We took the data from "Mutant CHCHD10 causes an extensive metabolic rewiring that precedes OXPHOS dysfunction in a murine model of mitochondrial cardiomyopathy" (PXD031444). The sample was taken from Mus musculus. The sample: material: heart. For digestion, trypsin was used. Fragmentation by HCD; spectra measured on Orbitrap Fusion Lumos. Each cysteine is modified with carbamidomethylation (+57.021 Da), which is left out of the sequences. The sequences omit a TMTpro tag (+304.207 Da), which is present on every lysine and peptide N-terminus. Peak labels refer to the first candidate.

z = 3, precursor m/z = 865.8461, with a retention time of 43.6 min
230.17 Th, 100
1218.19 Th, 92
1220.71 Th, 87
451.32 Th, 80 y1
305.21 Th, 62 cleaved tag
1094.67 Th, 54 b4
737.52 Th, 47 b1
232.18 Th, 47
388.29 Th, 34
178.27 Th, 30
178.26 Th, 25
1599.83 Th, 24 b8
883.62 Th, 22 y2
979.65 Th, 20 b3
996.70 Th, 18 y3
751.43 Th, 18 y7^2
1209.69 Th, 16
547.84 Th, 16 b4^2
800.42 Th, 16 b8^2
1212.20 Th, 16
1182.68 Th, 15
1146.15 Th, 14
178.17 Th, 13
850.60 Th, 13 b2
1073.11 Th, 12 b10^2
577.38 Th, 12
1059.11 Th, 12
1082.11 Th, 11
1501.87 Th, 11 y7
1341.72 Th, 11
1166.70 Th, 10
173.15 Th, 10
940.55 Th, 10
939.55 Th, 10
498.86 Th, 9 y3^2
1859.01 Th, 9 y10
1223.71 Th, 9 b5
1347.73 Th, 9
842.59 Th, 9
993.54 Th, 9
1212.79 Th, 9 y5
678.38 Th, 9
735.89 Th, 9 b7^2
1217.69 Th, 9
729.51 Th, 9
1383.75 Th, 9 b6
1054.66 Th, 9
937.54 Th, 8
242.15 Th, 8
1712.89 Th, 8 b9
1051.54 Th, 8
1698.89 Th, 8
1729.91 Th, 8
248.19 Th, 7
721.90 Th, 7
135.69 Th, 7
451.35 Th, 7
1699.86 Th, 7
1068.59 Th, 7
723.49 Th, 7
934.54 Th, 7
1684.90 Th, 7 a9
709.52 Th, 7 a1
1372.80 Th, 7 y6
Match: KLEDECSELKK - 99%
Mods: only the fixed ones
Precursor error: +2.7 ppm
Matched intensity: 40%
Bond coverage: 10 of 10
Precursor neutral mass: 2594.516 Da